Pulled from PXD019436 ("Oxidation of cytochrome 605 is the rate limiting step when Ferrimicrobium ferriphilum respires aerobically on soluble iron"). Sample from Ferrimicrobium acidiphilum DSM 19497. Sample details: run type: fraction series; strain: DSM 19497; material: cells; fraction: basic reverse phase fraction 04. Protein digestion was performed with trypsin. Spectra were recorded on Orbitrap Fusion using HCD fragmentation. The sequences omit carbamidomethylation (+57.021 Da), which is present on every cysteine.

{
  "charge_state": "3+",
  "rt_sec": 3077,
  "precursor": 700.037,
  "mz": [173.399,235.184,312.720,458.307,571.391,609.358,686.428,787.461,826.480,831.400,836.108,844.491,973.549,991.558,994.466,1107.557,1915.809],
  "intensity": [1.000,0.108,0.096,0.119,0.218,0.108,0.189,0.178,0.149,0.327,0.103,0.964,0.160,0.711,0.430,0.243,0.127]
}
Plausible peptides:
* AGFGDAQLAYLFGTDLALVR [90%]
Modifications: none
Formula: C97H148N24O28
Share of listed intensity explained: 71%
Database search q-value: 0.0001
Protein: Carbamoyl phosphate synthase large chain (carB, A0A0D8FSU5)
Location: 500-519
Protein's organism: Ferrimicrobium acidiphilum
Measured neutral mass: 2097.089 Da
Order taken from the database: A1-A9, A17-R20
Assigned peaks:
ion	m/z
y4	458.307
y5	571.391
y6	686.428
y7	787.461
y8	844.491
y9	991.558
b9	831.400
b10	994.466
b11	1107.557
y8-H2O	826.480
y9-H2O	973.549